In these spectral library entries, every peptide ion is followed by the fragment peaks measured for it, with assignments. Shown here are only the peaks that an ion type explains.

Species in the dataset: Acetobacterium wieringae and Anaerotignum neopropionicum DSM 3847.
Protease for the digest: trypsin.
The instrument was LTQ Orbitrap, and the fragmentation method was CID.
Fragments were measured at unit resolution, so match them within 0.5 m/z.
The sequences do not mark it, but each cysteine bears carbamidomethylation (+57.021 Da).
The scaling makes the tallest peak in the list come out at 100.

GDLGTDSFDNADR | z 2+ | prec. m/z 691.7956
{361.19, 9} [y3]  {426.26, 14} [b5-H2O]  {444.21, 14} [b5]
{475.29, 21} [y4]  {520.89, 4} [y9++]  {549.33, 5} [y10++]
{559.21, 11} [b6]  {590.24, 36} [y5]  {596.90, 58} [y11-H2O++]
{605.92, 41} [y11++]  {628.39, 12} [b7-H2O]  {646.34, 8} [b7]
{682.93, 100} [parent-H2O++]  {737.48, 29} [y6]  {775.30, 6} [b8-H2O]
{793.29, 15} [b8]  {824.38, 54} [y7]  {908.36, 12} [b9]
{921.45, 4} [y8-H2O]  {939.43, 63} [y8]  {994.46, 9} [a10]
{1004.51, 7} [b10-H2O]  {1040.55, 19} [y9]  {1075.39, 5} [b11-H2O]
{1079.42, 8} [y10-H2O]  {1097.34, 41} [y10]  {1190.48, 4} [b12-H2O]
Probability correct: 0.99